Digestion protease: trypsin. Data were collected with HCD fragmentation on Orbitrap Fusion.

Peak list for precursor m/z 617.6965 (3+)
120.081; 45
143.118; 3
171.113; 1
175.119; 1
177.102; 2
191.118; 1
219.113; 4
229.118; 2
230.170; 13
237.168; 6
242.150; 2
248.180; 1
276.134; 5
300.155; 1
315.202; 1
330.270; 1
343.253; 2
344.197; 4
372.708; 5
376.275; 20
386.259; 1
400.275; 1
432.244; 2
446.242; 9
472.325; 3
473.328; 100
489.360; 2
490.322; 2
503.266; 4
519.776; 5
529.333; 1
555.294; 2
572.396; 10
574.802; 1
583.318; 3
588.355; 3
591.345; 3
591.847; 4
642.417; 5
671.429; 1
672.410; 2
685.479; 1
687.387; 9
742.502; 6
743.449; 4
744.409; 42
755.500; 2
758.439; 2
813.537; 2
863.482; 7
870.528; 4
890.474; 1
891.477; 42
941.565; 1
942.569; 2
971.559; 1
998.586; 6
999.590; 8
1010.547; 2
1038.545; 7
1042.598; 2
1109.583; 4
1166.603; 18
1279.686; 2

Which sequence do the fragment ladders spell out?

Given a precursor m/z of 617.6965 and a charge of 3+, the neutral mass equals 1850.068 Da.

From the C-terminus, the y series, with water plus one proton (19.018) as its origin:
y1 376.275: +357.257 = K(+229.16)
y2 473.328: +97.053 = P
y3 572.396: +99.068 = V
y4 685.479: +113.083 = L/I
y5 742.502: +57.023 = G
y6 813.537: +71.035 = A
The gap from the last y ion to the whole peptide (MH+) is 1037.54, which corresponds to residues left unassigned

The b ladder begins at 1.007 (a proton) and is read from the N-terminus:
b2 446.242: +445.235 = a mass that would fit D + T, or E + S, after taking off the terminal +229.16
b3 503.266: +57.024 = G
b5 687.387: +184.121 = a mass that would fit A + L/I
b6 744.409: +57.022 = G
b7 891.477: +147.068 = F
b8 1038.545: +147.068 = F
b9 1109.583: +71.038 = A
b10 1166.603: +57.020 = G
b11 1279.686: +113.083 = L/I
Going from the last b ion to the whole peptide (MH+ minus water): 553.38 = residues left unassigned

Together the steps give [445.235 Da]G[184.121 Da]GFFAGLVPK(+229.16), with each open stretch written as its mass. Leu and Ile weigh the same, so both are written L.

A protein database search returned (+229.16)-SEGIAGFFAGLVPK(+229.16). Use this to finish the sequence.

The gap of 445.235 is (+229.16)-SE, calculated 445.238.
The gap of 184.121 is IA, calculated 184.121.
The peptide's calculated mass is 1850.071 Da.

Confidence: 99%
Fragment assignments:
* 120.081 = immonium F
* 143.118 = internal GI-CO
* 171.113 = internal GI
* 191.118 = internal FA-CO
* 219.113 = internal FA
* 230.170 = cleaved tag
* 237.168 = y2^2+
* 242.150 = internal GIA
* 276.134 = internal AGF
* 300.155 = internal EGI
* 376.275 = y1
* 446.242 = b2
* 473.328 = y2
* 503.266 = b3
* 572.396 = y3
* 685.479 = y4
* 687.387 = b5
* 742.502 = y5
* 744.409 = b6
* 813.537 = y6
* 863.482 = a7
* 891.477 = b7
* 1010.547 = a8
* 1038.545 = b8
* 1109.583 = b9
* 1166.603 = b10
* 1279.686 = b11